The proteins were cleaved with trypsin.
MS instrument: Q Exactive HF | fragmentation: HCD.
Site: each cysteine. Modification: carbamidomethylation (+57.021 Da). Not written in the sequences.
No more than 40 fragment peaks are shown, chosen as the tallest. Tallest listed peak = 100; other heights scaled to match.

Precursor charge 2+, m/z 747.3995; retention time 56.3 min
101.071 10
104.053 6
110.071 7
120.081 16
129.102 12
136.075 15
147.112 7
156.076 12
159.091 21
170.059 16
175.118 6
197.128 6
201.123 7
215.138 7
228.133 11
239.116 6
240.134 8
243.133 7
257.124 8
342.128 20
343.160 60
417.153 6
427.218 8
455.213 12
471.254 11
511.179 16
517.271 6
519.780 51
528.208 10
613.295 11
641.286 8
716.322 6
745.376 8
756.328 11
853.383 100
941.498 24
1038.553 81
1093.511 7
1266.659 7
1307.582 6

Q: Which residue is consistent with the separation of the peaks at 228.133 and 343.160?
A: The gap amounts to 115.027; the matching residue is aspartate (D) at residue mass 115.027.

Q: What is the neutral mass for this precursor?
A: Multiplying (m/z − 1.00728) by 2 gives a neutral mass of 1492.784 Da.

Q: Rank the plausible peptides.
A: INDLPPVIDDINR
Confidence: 0.99

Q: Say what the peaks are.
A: {"y(1)+": 175.118, "y(4)+": 517.271, "y(6)+": 745.376, "y(8)+": 941.498, "y(8)++": 471.254, "y(9)+": 1038.553, "y(9)++": 519.780, "y(11)+": 1266.659, "b(2)+": 228.133, "b(3)+": 343.160, "internal PV": 197.128}

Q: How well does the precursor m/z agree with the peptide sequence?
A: Calc. m/z 747.4016, error -2.7 ppm.

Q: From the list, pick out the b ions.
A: b2 and b3.

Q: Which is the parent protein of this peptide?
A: Uncharacterized protein LOC116289900 (LOC116289900, A0A6P8HAR1, Actinia tenebrosa), residues 314 to 326.

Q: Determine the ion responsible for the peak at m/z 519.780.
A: m/z 519.780 is identified as y(9)++, representing the last 9 residues (PPVIDDINR), charge 2+.